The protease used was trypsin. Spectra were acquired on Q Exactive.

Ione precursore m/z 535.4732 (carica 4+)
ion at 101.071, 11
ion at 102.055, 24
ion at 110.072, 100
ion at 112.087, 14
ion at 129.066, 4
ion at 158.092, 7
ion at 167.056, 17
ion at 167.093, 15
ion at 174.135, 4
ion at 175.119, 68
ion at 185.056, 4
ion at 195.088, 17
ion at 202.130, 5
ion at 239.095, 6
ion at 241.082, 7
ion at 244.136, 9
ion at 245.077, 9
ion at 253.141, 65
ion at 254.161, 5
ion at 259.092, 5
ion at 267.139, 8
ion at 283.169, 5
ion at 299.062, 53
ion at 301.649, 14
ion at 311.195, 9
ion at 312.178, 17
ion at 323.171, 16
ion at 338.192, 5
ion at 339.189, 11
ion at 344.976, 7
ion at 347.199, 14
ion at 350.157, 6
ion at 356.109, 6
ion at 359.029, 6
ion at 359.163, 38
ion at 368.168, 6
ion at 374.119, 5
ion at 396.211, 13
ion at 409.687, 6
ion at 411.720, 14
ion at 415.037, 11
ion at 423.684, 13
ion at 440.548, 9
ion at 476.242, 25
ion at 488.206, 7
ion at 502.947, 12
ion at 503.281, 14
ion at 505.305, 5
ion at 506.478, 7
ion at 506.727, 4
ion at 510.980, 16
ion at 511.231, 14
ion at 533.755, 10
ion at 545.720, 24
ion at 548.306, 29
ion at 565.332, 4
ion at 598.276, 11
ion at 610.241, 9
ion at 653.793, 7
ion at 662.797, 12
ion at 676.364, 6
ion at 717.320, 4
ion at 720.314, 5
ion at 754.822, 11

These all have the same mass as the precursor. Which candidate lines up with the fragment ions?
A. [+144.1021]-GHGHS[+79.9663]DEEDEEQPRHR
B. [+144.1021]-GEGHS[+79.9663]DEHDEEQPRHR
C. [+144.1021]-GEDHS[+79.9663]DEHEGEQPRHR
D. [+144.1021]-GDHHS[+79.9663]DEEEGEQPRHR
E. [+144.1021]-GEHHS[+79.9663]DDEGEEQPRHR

Answer: A ([+144.1021]-GHGHS[+79.9663]DEEDEEQPRHR). Totals of matched b and y ions: 15 for A, 9 for B, 7 for C, 7 for D and 8 for E.

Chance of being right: 0.99
Peak assignments: {"Q immonium": 101.071, "E immonium": 102.055, "H immonium": 110.072, "R-NH3 immonium": 112.087, "y1-NH3": 158.092, "int. HG-CO": 167.093, "a1": 174.135, "y1": 175.119, "int. HG": 195.088, "b1": 202.130, "int. EE-H2O": 241.082, "int. DE": 245.077, "int. PR": 254.161, "int. EE": 259.092, "b4^2": 267.139, "y4^2": 283.169, "b5-H3PO4^2": 301.649, "a2": 311.195, "y2": 312.178, "b2": 339.189, "y5^2": 347.199, "int. DEE-H2O": 356.109, "b6-H3PO4^2": 359.163, "int. DEE": 374.119, "b3": 396.211, "y6^2": 411.720, "b7-H3PO4^2": 423.684, "y7^2": 476.242, "b8-H3PO4^2": 488.206, "p-H3PO4^4": 510.980, "p-H3PO4^4+i": 511.231, "y8^2": 533.755, "b9-H3PO4^2": 545.720, "y4-NH3": 548.306, "y4": 565.332, "y9^2": 598.276, "b10-H3PO4^2": 610.241, "y10-H2O^2": 653.793, "y10^2": 662.797, "y5-NH3": 676.364, "b6-H3PO4": 717.320, "y11^2": 720.314, "y12-H3PO4^2": 754.822}